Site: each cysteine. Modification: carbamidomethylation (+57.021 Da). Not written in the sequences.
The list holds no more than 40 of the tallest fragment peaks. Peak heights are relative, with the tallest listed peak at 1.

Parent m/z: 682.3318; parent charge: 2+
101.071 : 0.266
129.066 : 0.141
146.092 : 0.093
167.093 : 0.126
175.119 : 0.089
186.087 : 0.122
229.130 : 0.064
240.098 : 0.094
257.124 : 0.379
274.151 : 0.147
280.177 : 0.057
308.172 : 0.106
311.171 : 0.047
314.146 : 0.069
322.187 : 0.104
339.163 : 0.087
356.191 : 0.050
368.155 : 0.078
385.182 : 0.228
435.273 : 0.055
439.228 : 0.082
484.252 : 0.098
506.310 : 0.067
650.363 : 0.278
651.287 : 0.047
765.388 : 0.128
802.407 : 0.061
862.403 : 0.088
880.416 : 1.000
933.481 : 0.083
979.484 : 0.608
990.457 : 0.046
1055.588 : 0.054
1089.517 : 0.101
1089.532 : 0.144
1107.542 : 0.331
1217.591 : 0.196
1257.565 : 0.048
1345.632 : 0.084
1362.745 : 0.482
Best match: AGQQVS(+27.99)DGSALFR (90%)
PTMs: formylation on S6; Theoretical neutral mass: 1362.6528 Da; Bond coverage: 10 of 12; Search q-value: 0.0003; Residues whose order the peaks leave open: A1-G2, G8-S9
Ion assignments: y8 at 880.416, y9 at 979.484, b3 at 257.124, y10 at 1107.542, y6 at 650.363, a2 at 101.071, b4 at 385.182, y11-H2O at 1217.591, y10-H2O at 1089.532, b2 at 129.066, y7 at 765.388, internal GQ at 186.087, y2 at 322.187, b5 at 484.252, b3-NH3 at 240.098, y1 at 175.119, y8-H2O at 862.403, b4-NH3 at 368.155, internal GQQ at 314.146, y4 at 506.310, a3 at 229.130, y3 at 435.273, internal QQV at 356.191

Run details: Organism(s): Arabidopsis thaliana. The sample was digested using trypsin. Spectra from Q Exactive HF. These are deconvoluted peaks, so an ion of higher charge, the precursor included, can appear at its 1+ m/z.